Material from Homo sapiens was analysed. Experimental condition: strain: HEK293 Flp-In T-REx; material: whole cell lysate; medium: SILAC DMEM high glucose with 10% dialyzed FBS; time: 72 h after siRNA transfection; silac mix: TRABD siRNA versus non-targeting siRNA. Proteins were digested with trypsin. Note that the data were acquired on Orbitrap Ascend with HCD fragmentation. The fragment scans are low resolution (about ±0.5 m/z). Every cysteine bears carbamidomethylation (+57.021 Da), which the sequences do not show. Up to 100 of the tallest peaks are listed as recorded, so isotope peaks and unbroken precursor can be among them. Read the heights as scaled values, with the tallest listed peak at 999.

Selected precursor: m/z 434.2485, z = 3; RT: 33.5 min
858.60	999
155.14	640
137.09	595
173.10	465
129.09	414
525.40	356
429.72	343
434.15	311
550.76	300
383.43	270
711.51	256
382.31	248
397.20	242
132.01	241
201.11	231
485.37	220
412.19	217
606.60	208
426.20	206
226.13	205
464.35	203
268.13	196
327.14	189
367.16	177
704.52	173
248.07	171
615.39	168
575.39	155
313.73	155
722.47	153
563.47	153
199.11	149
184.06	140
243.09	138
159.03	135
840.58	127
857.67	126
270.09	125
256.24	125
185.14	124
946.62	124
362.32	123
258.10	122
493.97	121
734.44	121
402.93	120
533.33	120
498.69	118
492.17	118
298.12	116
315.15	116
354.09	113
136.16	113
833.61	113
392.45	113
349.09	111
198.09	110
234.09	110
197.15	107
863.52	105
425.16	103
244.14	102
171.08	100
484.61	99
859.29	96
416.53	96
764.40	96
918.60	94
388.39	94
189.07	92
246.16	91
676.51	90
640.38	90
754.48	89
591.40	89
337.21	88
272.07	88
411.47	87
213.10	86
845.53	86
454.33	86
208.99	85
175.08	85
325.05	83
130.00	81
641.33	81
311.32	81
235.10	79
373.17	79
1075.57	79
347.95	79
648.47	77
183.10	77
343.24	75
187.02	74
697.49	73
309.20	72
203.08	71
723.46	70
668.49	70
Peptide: AENQPIR(+10)DVLK(+8)
Estimated confidence: secure, 99%
Next best: -
Modified residues: a heavy SILAC label on R7 and a heavy SILAC label on K11 | Molecular formula: C43[13C]12H95N11[15N]6O18 | Explained intensity: 33% | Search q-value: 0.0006 | Protein's organism: Homo sapiens | Precursor neutral mass: 1299.724 Da
Assigned peaks:
m/z 137.09: y(1)-H2O+
m/z 155.14: y(1)+
m/z 173.10: a(2)+
m/z 183.10: b(2)-H2O+
m/z 201.11: b(2)+
m/z 268.13: y(2)+
m/z 298.12: b(3)-NH3+
m/z 315.15: b(3)+
m/z 327.14: b(6)++
m/z 425.16: b(4)-H2O+
m/z 426.20: b(4)-NH3+
m/z 429.72: y(7)++
m/z 464.35: y(4)-H2O+
m/z 493.97: y(8)++
m/z 550.76: y(9)++
m/z 615.39: y(10)++
m/z 648.47: y(5)+
m/z 858.60: y(7)+